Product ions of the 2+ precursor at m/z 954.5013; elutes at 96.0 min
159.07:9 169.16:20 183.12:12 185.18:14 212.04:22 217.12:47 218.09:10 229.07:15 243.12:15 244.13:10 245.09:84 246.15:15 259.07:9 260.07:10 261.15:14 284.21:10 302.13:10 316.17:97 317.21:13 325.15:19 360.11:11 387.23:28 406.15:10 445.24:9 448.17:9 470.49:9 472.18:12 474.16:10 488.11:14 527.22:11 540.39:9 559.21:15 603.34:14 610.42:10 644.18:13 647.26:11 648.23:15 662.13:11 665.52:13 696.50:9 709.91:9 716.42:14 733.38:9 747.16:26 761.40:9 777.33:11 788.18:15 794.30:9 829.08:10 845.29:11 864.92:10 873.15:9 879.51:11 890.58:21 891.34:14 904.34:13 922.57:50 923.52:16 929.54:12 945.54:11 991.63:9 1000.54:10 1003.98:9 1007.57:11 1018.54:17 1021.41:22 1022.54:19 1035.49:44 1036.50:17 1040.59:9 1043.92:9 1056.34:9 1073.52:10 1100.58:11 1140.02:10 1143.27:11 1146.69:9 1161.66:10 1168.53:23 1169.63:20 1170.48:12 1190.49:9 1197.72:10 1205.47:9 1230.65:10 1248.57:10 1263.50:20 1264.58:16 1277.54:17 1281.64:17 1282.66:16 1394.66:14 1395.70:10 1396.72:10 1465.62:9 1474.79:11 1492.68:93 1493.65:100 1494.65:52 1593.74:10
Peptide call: LMAVPN(deam)LFMLETVDSVK
Probability: 0.65
Runners-up: LMAVPNLFMLETVDSVK at M+1, 0.20
From protein: Pyridoxal phosphate homeostasis protein (PLPBP, O94903)
Protein positions: 105-121
Species: Homo sapiens
Annotation (first sequence): a2 = 217.12; b2 = 245.09; y2 = 246.15; b3 = 316.17; a4 = 387.23; y4 = 448.17; y6 = 648.23; y7 = 777.33; y8 = 890.58; precursor-H2O^2+ = 945.54; b9-H2O = 1000.54; b9 = 1018.54; y9 = 1021.41; y10 = 1168.53; y10 M+1 = 1169.63; y11 = 1281.64; y11 M+1 = 1282.66; y13 = 1493.65; y13 M+1 = 1494.65

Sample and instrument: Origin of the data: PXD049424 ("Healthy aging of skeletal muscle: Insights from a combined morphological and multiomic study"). Sample organism: Homo sapiens. The sample: material: skeletal muscle biopsy; clinical group: healthy (no neuromuscular disorder); extract: whole tissue protein lysate, tryptic digest. Protease for the digest: trypsin. Note that the data were acquired on Orbitrap Fusion Lumos with HCD fragmentation. Fragment tolerance: 0.5 m/z.